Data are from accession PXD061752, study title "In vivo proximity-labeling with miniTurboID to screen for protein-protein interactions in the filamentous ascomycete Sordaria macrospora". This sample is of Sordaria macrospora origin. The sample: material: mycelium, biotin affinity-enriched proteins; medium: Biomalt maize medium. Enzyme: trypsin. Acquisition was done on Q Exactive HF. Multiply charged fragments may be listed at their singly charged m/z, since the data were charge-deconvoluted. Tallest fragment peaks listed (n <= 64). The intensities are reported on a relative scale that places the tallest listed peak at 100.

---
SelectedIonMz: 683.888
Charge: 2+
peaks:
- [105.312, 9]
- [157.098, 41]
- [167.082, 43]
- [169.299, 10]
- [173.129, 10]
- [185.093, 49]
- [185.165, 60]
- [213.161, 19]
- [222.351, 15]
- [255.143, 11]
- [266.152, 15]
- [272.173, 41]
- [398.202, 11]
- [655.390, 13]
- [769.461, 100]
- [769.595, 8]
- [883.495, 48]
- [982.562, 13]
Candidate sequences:
- ISPSVNPVSTLPR (prob. 90%)
Bonds covered: 4 of 12; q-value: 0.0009; Taxon: Sordaria macrospora; Measured neutral mass: 1365.761 Da; Stretches of unproven order: I1-S4, P7-L11, P12-R13
Ions assigned:
272.173	y2
769.461	y7
883.495	y8
982.562	y9
255.143	y2-NH3
655.390	y6-NH3
173.129	a2
157.098	SP-CO internal
167.082	SP-H2O internal
185.093	SP internal
398.202	PSVN internal